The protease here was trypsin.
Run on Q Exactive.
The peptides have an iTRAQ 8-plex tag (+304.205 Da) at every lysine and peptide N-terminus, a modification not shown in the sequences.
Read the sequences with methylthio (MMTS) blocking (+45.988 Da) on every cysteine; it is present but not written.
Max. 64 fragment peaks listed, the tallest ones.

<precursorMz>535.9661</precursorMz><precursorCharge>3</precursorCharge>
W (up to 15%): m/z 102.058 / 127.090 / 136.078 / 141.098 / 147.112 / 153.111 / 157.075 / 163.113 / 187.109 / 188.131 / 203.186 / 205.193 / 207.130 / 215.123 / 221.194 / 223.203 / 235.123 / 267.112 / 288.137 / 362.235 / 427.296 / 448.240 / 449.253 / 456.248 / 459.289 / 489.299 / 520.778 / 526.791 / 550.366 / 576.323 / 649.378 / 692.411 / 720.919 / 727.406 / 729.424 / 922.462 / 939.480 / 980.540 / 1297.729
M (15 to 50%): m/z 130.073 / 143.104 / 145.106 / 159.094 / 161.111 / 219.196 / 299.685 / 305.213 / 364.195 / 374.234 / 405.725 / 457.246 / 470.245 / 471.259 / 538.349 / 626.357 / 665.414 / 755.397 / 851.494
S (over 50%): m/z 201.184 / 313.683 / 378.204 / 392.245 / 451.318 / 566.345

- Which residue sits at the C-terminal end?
  Lysine (K)

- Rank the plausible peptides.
  SPHEWVDK, almost certain

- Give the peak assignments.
  imm W 159.09, tag ion 305.21, b3++ 313.68, b4++ 378.20, b1+ 392.25, y1+ 451.32, b2+ 489.30, b6++ 520.78, y2+ 566.35, b3+ 626.36, y3+ 665.41, a4+ 727.41, b4+ 755.40, y4+ 851.49, y5+ 980.54

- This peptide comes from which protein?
  Carbamoyl phosphate synthase small chain, chloroplastic (Lalb_Chr12g0203311, A0A6A4PMH8, Lupinus albus), residues 211 to 218 (other genes whose proteins hold it: 3).

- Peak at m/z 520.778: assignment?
  mz=520.778; ion=b6++; description=the first 6 residues (SPHEWV), charge 2+

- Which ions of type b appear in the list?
  b1, b2, b3, b4 and b6.

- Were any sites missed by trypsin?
  No site was missed.